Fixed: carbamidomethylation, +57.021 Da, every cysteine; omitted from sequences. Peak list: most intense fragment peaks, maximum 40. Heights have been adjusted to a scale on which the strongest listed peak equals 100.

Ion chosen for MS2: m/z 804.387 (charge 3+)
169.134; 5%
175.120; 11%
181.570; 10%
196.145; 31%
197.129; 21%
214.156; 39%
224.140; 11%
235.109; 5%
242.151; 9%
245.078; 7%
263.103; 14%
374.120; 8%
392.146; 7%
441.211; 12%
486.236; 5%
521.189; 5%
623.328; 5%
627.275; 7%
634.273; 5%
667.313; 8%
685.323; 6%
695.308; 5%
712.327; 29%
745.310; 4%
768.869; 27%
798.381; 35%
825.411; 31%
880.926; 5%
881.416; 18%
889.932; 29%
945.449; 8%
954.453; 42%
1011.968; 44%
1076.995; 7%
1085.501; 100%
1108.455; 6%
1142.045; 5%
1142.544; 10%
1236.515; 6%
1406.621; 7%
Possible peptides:
* QIFDEELIK(+42.01)QEDEEYRER, 0.99
PTMs: acetylation on K9; Monoisotopic mass: 2410.1288 Da; Explained intensity: 86%; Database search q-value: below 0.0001; From protein: General amino acid permease AGP1 (AGP1, P25376); Organism: Saccharomyces cerevisiae
Peak assignments: 1085.501 [y16++], 1011.968 [y15++], 954.453 [y14++], 214.156 [a2], 798.381 [parent-H2O+++], 825.411 [y12++], 712.327 [y10++], 889.932 [y13++], 768.869 [y11++], 881.416 [y6], 263.103 [int. FD], 441.211 [y6++], 224.140 [b2-H2O], 175.120 [y1], 1142.544 [y17++ isotope], 242.151 [b2], 945.449 [y14-H2O++], 374.120 [int. DEE], 392.146 [int. FDE], 245.078 [int. DE], 1406.621 [y10-NH3], 627.275 [y9++], 1076.995 [y16-NH3++], 1236.515 [y9-NH3], 1108.455 [y8-NH3], 1142.045 [y17++], 486.236 [b4-H2O], 521.189 [int. FDEE], 623.328 [y4], 880.926 [y13-H2O++], 235.109 [int. FD-CO], 745.310 [b6-NH3]

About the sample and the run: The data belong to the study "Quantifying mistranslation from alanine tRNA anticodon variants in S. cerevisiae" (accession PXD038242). The sample originates from Saccharomyces cerevisiae. Recorded for this sample: material: cells; medium: medium lacking leucine and uracil. The enzyme used for digestion was trypsin. Instrument: Orbitrap Eclipse, HCD.